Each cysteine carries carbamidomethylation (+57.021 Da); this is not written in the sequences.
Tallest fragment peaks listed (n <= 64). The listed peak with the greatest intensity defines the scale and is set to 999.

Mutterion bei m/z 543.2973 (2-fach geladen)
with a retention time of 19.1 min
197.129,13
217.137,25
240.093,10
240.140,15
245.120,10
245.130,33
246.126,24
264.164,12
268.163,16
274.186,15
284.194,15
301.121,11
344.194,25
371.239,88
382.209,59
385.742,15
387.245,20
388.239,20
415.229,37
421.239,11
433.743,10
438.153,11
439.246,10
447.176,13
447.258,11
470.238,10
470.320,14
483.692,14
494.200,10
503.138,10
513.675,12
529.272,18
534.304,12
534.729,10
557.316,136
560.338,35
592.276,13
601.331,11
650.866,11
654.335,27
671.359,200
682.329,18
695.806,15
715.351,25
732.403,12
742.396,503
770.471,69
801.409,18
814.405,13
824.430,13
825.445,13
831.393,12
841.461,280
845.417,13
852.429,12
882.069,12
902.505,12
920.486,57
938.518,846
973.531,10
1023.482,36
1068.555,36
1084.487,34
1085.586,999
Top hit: FPVANWPVR (confidence 99%)
PTMs: none
Elemental formula: C53H76N14O11
Theoretical neutral mass: 1084.5818 Da
Intensity explained: 81%
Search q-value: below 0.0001
From protein: Metallophosphoesterase (Amuc_0072, B2ULC8)
Species: Akkermansia muciniphila
Precursor neutral mass: 1084.580 Da
Residues whose order the peaks leave open: V8-R9
Labelled peaks:
a2: 217.137
b2: 245.130
int(PVA): 268.163
y2: 274.186
b3: 344.194
y3: 371.239
int(PVAN): 382.209
b4: 415.229
y7(2+): 421.239
b5: 529.272
y4: 557.316
y5-17: 654.335
y5: 671.359
b6: 715.351
y6: 742.396
y7-17: 824.430
y7: 841.461
y8: 938.518
precursor: 1085.586

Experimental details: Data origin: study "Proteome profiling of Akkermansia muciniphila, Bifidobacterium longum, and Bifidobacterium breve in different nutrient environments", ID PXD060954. The sample analysed here came from Akkermansia muciniphila ATCC BAA-835. The study asks how glycans shape growth and protein expression of Akkermansia muciniphila, Bifidobacterium breve and Bifidobacterium longum in monoculture and pairwise co-culture. Cultures were grown anaerobically for 24 h in BHI base medium alone or with glucose + N-acetylglucosamine, mucin or arabinoxylan, with three biological replicates each, and analysed by label-free proteomics. Sample details: strain: ATCC BAA-835; treatment: monoculture; medium: BHI base medium; material: cell pellet; time: 24 h. Digestion of the proteins employed trypsin. The experiment used timsTOF Pro as its mass spectrometer.